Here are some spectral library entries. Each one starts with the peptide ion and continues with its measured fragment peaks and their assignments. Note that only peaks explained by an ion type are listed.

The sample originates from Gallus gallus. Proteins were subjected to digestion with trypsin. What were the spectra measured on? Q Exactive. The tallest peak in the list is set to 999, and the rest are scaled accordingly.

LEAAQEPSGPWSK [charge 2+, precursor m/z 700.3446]
758.383[999] y7
243.134[654] b2
215.139[487] a2
314.169[360] b3
1157.559[281] y11
887.426[217] y8
998.461[182] y9-NH3
155.082[174] internal-GP
869.412[164] y8-H2O
1015.495[158] y9
517.278[148] y4
1086.521[147] y10
574.299[135] y5
271.140[103] internal-AAQ
258.109[95] internal-QE
127.087[83] internal-GP-CO
234.143[83] y2
661.331[83] y6
385.209[76] b4
357.215[61] a4
740.373[58] y7-H2O
400.183[53] internal-EAAQ
159.089[52] W immonium
642.304[47] b6
379.693[41] y7++
Conf.: 99%

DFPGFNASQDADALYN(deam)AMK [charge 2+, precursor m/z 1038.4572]
907.406[999] y17++
1327.582[461] y12
155.082[384] internal-PG
120.081[335] F immonium
1512.644[297] y14
136.076[295] Y immonium
1112.500[288] y10
147.113[245] y1
235.109[241] a2
1398.615[210] y13
627.280[208] y5
302.150[203] internal-FPG
129.101[197] y1-H2O
898.898[186] y17-NH3++
487.230[171] internal-PGFNA
349.190[169] y3
464.216[143] y4
278.154[141] y2
740.365[117] y6
399.167[104] b4-H2O
104.053[102] M immonium
263.103[88] b2
101.071[86] Q immonium
186.088[60] internal-NA
821.864[59] y15-NH3++
Conf.: 99%

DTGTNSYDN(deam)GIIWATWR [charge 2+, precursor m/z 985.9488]
1232.607[999] y10
719.363[973] y5
1117.580[952] y9
1002.549[718] y8
832.443[700] y6
533.282[653] y4
136.076[606] Y immonium
1596.730[261] y13
256.093[234] b3-H2O
361.198[221] y2
189.087[221] a2
217.082[194] b2
227.174[146] internal-II
199.072[135] b2-H2O
251.103[108] internal-SY
274.104[94] b3
375.151[82] b4
288.133[81] internal-TW
Conf.: 99%

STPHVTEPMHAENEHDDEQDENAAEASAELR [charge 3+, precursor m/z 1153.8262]
1091.130[999] y29+++
1354.558[897] y24++
1469.589[858] y26++
235.119[477] internal-PH
1519.147[439] y27++
1147.810[360] precursor-H2O+++
423.199[258] b4
1160.556[239] y11
1275.571[194] y12
1460.580[187] y26-H2O++
646.352[186] y6
110.072[175] H immonium
288.204[173] y2
1345.534[173] y24-H2O++
1647.700[161] y15
950.394[159] y17++
1532.658[154] y14
846.429[153] y8
1240.502[144] y22++
522.268[142] b5
1587.643[130] y28++
1171.979[128] y21++
1031.507[127] y10
175.119[126] y1
775.392[125] y7
207.124[115] internal-PH-CO
1762.701[111] y16
917.463[104] y9
334.187[103] internal-PHV
564.277[100] internal-PHVTE
1410.051[89] y25-H2O++
575.313[79] y5
752.354[75] b7
395.204[57] a4
405.188[53] b4-H2O
504.253[52] b5-H2O
268.130[48] b3-H2O
161.092[39] a2
237.135[35] internal-HV
189.087[27] b2
143.081[22] internal-AA
Conf.: 99%